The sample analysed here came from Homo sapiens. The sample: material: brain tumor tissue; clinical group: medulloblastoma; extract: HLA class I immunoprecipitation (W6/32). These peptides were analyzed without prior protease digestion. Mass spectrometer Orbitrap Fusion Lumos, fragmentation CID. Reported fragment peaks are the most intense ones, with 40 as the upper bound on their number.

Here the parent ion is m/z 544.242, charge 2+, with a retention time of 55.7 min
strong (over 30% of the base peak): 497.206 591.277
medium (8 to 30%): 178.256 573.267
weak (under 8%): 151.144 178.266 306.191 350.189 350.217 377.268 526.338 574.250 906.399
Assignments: y(4) 497.206, b(5)-H2O 573.267, b(5)-NH3 574.250, b(5) 591.277, b(8) 906.399
Ranked matches:
1. ETFNVPAM[Oxidation]Y (fairly high)
Calculated monoisotopic mass: 1086.4692 Da